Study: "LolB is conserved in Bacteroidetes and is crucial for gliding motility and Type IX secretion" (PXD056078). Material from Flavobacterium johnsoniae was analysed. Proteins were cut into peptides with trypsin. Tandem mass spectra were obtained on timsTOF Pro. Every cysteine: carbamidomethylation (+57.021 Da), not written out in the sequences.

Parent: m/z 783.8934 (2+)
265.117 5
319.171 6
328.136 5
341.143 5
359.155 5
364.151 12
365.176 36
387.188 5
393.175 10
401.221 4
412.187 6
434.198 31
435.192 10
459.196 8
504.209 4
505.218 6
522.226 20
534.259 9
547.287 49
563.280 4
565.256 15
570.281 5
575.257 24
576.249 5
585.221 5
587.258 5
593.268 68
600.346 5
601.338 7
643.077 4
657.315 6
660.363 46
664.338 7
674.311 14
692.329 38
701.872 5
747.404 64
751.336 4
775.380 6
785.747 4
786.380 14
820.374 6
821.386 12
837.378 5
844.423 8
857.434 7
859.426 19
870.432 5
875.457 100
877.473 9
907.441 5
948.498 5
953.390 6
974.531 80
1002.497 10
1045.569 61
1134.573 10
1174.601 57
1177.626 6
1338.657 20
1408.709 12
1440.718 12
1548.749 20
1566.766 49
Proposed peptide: SAAYEAVQSLIDSGR
Probability correct: 99%
Mods: none
Chemical formula: C66H107N19O25
Calculated mass: 1565.7686 Da
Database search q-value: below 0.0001
Measured neutral mass: 1565.772 Da
Order not shown by the fragments: S1-A2, A3-Y4, S13-R15
Matched peaks:
- y8, 875.457
- y9, 974.531
- b6, 593.268
- y7, 747.404
- y10, 1045.569
- y11, 1174.601
- y5, 547.287
- y6, 660.363
- b7, 692.329
- y4, 434.198
- b6-18, 575.257
- b5, 522.226
- b7-18, 674.311
- internal AYE, 364.151
- y13, 1408.709
- b4, 393.175
- b10-18, 1002.497
- y8-18, 857.434
- b8, 820.374
- y3, 319.171
- precursor-17(2+), 775.380
- b5-18, 504.209